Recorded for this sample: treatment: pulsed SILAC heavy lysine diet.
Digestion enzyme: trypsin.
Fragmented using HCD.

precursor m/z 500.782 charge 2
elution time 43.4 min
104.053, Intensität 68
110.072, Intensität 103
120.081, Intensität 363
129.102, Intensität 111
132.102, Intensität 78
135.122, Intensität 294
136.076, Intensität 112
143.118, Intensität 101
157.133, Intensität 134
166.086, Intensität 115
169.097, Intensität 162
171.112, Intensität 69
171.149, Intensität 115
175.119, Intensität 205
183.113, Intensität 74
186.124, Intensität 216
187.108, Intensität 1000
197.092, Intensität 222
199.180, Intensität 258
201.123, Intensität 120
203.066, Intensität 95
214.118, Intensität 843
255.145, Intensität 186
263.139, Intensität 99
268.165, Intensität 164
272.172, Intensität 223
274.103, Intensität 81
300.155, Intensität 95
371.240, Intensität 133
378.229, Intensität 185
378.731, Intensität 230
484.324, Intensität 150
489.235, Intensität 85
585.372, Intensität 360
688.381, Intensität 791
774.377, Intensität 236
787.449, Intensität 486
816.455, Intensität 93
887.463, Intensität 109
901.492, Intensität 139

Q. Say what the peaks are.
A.
  175.12 y1 +R
  272.17 y2 +P
  371.24 y3 +V
  484.32 y4 +L
  585.37 y5 +T
  688.38 y6 +C
  787.45 y7 +V
  901.49 y8 +N
  214.12 b2 +VN
  255.15 y2-NH3
  197.09 b2-NH3
  186.12 a2

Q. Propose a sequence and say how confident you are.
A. VNVCTLVPR (confident)